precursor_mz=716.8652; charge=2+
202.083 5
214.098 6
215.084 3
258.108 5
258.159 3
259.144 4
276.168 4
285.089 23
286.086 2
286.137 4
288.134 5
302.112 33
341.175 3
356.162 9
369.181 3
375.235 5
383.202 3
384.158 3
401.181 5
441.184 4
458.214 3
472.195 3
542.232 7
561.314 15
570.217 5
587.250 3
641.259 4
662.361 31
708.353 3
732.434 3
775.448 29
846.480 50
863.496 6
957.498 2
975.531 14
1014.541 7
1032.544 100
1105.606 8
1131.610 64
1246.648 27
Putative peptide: WDVGEAITWVTR [confident]
Elemental formula: C66H97N17O19
Mass error: +0.8 ppm
Share of listed intensity explained: 80%
Cleavages seen: 10 of 11
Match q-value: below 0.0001
Precursor neutral mass: 1431.716 Da
Order not shown by the fragments: T11-R12
Peak assignments:
y9: 1032.544
y10: 1131.610
y7: 846.480
b2: 302.112
y5: 662.361
y6: 775.448
y11: 1246.648
y4: 561.314
y8: 975.531
y9-H2O: 1014.541
b3: 401.181
int(GEA): 258.108
y3: 375.235
int(TW): 288.134
y2: 276.168
y2-NH3: 259.144
int(VGE): 286.137
p-NH3²⁺: 708.353
b5: 587.250
y2-H2O: 258.159
y8-H2O: 957.498

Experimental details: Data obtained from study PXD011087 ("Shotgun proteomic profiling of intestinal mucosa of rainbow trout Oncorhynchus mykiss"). The sample under study is from Oncorhynchus mykiss. Experimental condition: material: posterior intestinal mucosa; treatment: Yersinia ruckeri biotype 1 (CSF007-82) bath exposure; time: 3 days post exposure; extract: FASP tryptic digest. Digested with trypsin. Spectra from TripleTOF 5600.